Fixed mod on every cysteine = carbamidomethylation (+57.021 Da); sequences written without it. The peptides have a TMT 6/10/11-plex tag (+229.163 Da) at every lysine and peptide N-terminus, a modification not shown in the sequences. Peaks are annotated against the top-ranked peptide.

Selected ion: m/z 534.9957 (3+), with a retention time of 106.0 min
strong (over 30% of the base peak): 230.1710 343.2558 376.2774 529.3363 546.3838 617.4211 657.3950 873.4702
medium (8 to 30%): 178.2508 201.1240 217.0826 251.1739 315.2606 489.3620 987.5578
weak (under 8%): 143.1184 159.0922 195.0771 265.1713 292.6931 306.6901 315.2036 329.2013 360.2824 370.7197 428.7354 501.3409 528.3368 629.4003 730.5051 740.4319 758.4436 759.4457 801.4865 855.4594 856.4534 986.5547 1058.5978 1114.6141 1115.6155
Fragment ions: 376.2774 (y1 +K) | 489.3620 (y2 +L) | 546.3838 (y3 +G) | 617.4211 (y4 +A) | 730.5051 (y5 +L) | 343.2558 (b1 +L) | 529.3363 (b2 +W) | 657.3950 (b3 +Q) | 758.4436 (b4 +T) | 873.4702 (b5 +D) | 986.5547 (b6 +L) | 1114.6141 (b8 +AG) | 740.4319 (b4-H2O) | 855.4594 (b5-H2O) | 315.2606 (a1) | 501.3409 (a2) | 629.4003 (a3) | 217.0826 (int(TD)) | 159.0922 (imm(W)) | 230.1710 (intact tag)
Candidate: LWQTDLAGLK
P(correct): 99%
Modifications: only the fixed ones
Intensity explained: 82%
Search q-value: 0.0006
Taxon: Desulfitobacterium hafniense

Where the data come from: Sample: Desulfitobacterium hafniense DCB-2. Recorded for this sample: strain: DCB-2; material: cells; extract: OFF-Gel peptide fraction; fraction: 06. The protease used was trypsin. Peptides were fragmented with HCD and the spectra were recorded on Orbitrap Fusion Lumos.